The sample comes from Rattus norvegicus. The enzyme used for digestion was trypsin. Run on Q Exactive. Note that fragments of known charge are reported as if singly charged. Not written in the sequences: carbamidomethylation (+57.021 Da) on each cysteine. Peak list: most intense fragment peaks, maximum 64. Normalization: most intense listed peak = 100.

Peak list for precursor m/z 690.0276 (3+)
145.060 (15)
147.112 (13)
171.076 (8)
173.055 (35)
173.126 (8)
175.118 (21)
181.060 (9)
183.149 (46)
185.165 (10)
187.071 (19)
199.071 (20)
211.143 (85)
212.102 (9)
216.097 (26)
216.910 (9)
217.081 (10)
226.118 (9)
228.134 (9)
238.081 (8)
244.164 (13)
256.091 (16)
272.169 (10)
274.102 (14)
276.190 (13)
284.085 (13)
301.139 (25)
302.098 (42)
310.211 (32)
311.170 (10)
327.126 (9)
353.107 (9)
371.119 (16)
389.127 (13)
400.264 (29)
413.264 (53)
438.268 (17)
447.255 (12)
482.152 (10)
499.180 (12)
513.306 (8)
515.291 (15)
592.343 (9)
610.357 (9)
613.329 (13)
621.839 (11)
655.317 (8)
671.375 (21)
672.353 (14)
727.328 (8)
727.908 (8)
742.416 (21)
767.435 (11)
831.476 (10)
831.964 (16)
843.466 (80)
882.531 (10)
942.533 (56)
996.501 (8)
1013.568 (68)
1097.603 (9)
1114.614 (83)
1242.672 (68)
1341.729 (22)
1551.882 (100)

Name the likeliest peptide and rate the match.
{"N[Deamidated]GESQPLVQTAVTNIDRPK": "98%"}

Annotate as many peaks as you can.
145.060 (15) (a2)
147.112 (13) (y1)
171.076 (8) (?)
173.055 (35) (b2)
173.126 (8) (?)
175.118 (21) (?)
181.060 (9) (?)
183.149 (46) (int(PL-CO))
185.165 (10) (?)
187.071 (19) (int(GE))
199.071 (20) (int(ES-H2O))
211.143 (85) (int(PL))
212.102 (9) (?)
216.097 (26) (int(SQ))
216.910 (9) (?)
217.081 (10) (int(ES))
226.118 (9) (int(QP))
228.134 (9) (int(VQ))
238.081 (8) (?)
244.164 (13) (y2)
256.091 (16) (?)
272.169 (10) (?)
274.102 (14) (a3)
276.190 (13) (?)
284.085 (13) (b3-H2O)
301.139 (25) (?)
302.098 (42) (b3)
310.211 (32) (int(PLV))
311.170 (10) (?)
327.126 (9) (?)
353.107 (9) (?)
371.119 (16) (b4-H2O)
389.127 (13) (b4)
400.264 (29) (y3)
413.264 (53) (?)
438.268 (17) (int(QPLV))
447.255 (12) (?)
482.152 (10) (?)
499.180 (12) (b5-H2O)
513.306 (8) (?)
515.291 (15) (y4)
592.343 (9) (?)
610.357 (9) (y5-H2O)
613.329 (13) (y11-NH3^2+)
621.839 (11) (y11^2+)
655.317 (8) (?)
671.375 (21) (y12^2+)
672.353 (14) (?)
727.328 (8) (b7)
727.908 (8) (y13^2+)
742.416 (21) (y6)
767.435 (11) (y14-H2O^2+)
831.476 (10) (?)
831.964 (16) (y15-NH3^2+)
843.466 (80) (y7)
882.531 (10) (?)
942.533 (56) (y8)
996.501 (8) (?)
1013.568 (68) (y9)
1097.603 (9) (?)
1114.614 (83) (y10)
1242.672 (68) (y11)
1341.729 (22) (y12)
1551.882 (100) (y14)

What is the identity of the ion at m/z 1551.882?
mz=1551.882; ion=y14; description=the last 14 residues (PLVQTAVTNIDRPK), charge 1+

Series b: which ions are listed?
b2, b3, b4 and b7.

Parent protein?
Fibronectin (Fn1, P04937), residues 1708 to 1726 (other genes whose proteins hold it: 1).

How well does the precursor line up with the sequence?
The calculated m/z comes out at 690.0272, for an error of +0.6 ppm.